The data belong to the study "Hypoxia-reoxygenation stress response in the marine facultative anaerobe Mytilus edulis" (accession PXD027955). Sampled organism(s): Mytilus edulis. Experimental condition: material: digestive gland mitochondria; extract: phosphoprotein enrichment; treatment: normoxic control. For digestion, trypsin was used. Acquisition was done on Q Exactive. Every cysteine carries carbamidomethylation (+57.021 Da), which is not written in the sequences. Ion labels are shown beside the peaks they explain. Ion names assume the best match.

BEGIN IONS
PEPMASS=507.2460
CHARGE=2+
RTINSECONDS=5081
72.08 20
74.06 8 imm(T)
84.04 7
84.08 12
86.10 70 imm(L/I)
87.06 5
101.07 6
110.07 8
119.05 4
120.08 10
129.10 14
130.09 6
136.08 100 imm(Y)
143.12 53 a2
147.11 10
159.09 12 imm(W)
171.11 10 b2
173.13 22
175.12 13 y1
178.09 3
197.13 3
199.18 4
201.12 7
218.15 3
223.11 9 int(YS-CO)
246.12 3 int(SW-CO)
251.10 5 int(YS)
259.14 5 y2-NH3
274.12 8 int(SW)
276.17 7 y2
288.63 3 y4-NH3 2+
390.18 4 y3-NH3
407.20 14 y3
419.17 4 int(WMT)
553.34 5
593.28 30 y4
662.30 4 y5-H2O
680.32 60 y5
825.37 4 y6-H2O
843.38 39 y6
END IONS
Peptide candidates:
* GLYSWMTR, probability 0.99
Mods: none
Molecular formula: C46H68N12O12S
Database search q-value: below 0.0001
Protein: Proteasome subunit beta (MEDL_16952, A0A8S3RB77)
Position in protein: 130-137
Protein's organism: Mytilus edulis